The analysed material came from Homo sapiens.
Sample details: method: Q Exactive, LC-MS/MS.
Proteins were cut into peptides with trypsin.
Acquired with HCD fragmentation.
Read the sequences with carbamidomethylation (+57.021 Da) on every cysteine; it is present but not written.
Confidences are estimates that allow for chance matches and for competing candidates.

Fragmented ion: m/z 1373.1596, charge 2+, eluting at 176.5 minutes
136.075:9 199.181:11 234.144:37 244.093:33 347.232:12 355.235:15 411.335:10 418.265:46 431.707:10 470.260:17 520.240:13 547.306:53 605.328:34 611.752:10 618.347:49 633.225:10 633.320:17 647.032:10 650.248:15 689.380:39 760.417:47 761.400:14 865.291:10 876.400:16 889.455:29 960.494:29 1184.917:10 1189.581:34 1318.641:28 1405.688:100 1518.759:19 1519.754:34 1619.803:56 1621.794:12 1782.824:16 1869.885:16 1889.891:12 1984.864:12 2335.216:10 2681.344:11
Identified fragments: y2 +SK at 234.144, y4 +AL at 418.265, y5 +E at 547.306, y6 +A at 618.347, y7 +A at 689.380, y8 +A at 760.417, y9 +E at 889.455, y10 +A at 960.494, y13 +ETQ at 1318.641, y14 +S at 1405.688, y15 +L at 1518.759, y16 +T at 1619.803, y18 +SY at 1869.885, b3 +LLQ at 355.235, b4 +D at 470.260, b5 +Y at 633.320, b7 +QD at 876.400, a2 at 199.181, a5 at 605.328, internal-QD at 244.093, internal-LQDY at 520.240, imm Y at 136.075, y15 13C at 1519.754
Best match: LLQDYQDSYTLSETQAEAAAEALSK
How sure: very strong, 99%
Modifications: none
Molecular formula: C118H185N29O46
Monoisotopic mass: 2744.3028 Da
Mass error: +0.7 ppm
Matched intensity: 77%
Protein: Glutaminase liver isoform, mitochondrial (GLS2, Q9UI32)
Taxon: Homo sapiens
Measured neutral mass: 2744.305 Da
Residues the ladder does not order: L1-Q3, Q6-D7, S8-Y9, E13-Q15, A22-L23, S24-K25